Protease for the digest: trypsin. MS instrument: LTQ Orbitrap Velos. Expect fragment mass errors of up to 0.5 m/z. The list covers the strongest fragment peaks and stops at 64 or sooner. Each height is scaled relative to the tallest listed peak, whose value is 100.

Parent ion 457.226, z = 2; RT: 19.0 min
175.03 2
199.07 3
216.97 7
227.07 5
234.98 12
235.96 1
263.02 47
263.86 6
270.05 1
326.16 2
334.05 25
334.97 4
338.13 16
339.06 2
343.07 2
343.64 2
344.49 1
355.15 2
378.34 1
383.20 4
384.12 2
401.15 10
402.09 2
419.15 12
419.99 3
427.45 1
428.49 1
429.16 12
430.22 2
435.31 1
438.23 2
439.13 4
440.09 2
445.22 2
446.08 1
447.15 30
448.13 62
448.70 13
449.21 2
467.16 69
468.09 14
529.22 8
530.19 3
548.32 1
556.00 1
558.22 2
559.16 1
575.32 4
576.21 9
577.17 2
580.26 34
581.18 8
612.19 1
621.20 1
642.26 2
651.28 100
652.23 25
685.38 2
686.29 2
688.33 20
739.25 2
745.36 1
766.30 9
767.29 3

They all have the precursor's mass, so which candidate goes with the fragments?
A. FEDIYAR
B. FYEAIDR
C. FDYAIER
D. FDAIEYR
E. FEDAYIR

Select D (FDAIEYR).

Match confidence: secure
Identified fragments:
| m/z | ion |
|---|---|
| 651.28 | y5 |
| 467.16 | y3 |
| 448.13 | precursor-H2O++ |
| 263.02 | b2 |
| 580.26 | y4 |
| 447.15 | b4 |
| 652.23 | y5 M+1 |
| 334.05 | b3 |
| 338.13 | y2 |
| 468.09 | y3 M+1 |
| 419.15 | a4 |
| 234.98 | a2 |
| 429.16 | b4-H2O |
| 766.30 | y6 |
| 576.21 | b5 |
| 581.18 | y4 M+1 |
| 767.29 | y6 M+1 |
| 577.17 | b5 M+1 |
| 430.22 | b4-H2O M+1 |